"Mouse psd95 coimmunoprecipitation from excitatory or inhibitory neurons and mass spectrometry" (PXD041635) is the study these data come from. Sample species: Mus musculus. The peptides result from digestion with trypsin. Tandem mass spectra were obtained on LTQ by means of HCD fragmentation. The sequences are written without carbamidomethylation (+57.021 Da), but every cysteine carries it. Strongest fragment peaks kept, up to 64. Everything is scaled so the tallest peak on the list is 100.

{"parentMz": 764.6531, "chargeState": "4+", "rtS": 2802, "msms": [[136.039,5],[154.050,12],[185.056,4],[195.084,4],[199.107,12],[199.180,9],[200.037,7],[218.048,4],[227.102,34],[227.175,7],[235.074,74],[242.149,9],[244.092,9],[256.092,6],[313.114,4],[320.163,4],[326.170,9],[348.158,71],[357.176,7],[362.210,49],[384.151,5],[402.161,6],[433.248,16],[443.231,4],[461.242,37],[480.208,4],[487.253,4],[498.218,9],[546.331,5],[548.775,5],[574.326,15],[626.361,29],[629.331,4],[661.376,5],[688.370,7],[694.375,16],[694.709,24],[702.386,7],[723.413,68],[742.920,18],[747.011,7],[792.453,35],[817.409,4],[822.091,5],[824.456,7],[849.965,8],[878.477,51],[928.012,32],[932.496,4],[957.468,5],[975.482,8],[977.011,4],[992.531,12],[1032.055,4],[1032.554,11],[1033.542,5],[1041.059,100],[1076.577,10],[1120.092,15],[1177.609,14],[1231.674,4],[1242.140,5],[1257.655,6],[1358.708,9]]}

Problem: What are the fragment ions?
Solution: y5 at 626.361; y6 +P at 723.413; y6 2+ at 362.210; y7 +T at 824.456; y12 at 1231.674; y14 2+ +PR at 742.920; y15 2+ +V at 792.453; y16 2+ +D at 849.965; y17 2+ +G at 878.477; y18 2+ +V at 928.012; y19 2+ +E at 992.531; y20 2+ +P at 1041.059; y20 3+ at 694.375; y21 2+ +A at 1076.577; y22 2+ +S at 1120.092; y23 2+ +D at 1177.609; b2 +SM(+15.99) at 235.074; b3 +I at 348.158; b4 +I at 461.242; b5 +L at 574.326; b6 +Q at 702.386; b7 +D at 817.409; b9 +SA at 975.482; y20-H2O 2+ at 1032.055; y20-NH3 2+ at 1032.554; b4-H2O at 443.231; b9-H2O at 957.468; a3 at 320.163; a4 at 433.248; a5 at 546.331; internal TP at 199.107; internal II-CO at 199.180; internal PE at 227.102; internal II at 227.175; internal LQ at 242.149; internal QD at 244.092; internal PEV at 326.170; internal LQD at 357.176; internal QDSA at 402.161; internal PEVGD at 498.218; y20 3+ M+1 at 694.709

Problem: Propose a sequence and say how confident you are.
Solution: {"SM(+15.99)IILQDSAPEVGDVPRPAPAATPPERPK": "very high, 99%"}

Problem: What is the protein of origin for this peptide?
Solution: SH3 and multiple ankyrin repeat domains protein 3 (Shank3, Q4ACU6), residues 890 to 918.

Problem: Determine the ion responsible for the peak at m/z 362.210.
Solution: mz=362.210; ion=y6 2+; description=the last 6 residues (PPERPK), charge 2+